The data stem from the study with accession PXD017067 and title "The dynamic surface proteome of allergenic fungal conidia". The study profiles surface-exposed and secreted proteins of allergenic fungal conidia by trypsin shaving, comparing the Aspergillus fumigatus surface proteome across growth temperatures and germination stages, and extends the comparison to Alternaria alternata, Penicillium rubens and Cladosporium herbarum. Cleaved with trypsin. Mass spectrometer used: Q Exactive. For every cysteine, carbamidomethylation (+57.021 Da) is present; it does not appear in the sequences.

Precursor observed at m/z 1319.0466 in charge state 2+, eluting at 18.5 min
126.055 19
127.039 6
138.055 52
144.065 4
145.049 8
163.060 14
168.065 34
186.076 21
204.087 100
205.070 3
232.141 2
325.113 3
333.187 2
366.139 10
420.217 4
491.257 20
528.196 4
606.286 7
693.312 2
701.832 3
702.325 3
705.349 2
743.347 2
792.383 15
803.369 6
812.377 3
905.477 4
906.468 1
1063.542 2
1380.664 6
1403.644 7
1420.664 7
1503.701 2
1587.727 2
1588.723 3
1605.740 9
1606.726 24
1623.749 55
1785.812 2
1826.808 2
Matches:
* QDN[+1216.4229]GTISVDASTGR (confidence 0.90)
Error: -1.2 ppm
Matched intensity: 74%
Order not fixed by the main ion series: Q1-N3, G4-T5, G13-R14
Marked peaks: 138.055 -> HexNAc fragment oxonium | 144.065 -> HexNAc fragment oxonium | 168.065 -> HexNAc-2H2O oxonium | 186.076 -> HexNAc-H2O oxonium | 204.087 -> HexNAc oxonium | 232.141 -> y2 | 333.187 -> y3 | 366.139 -> HexHexNAc oxonium | 420.217 -> y4 | 491.257 -> y5 | 528.196 -> Hex2HexNAc oxonium | 606.286 -> y6 | 705.349 -> y7 | 792.383 -> y8 | 812.377 -> Y1++ | 905.477 -> y9 | 1063.542 -> y11 | 1420.664 -> Y0 | 1623.749 -> Y1 | 1826.808 -> Y2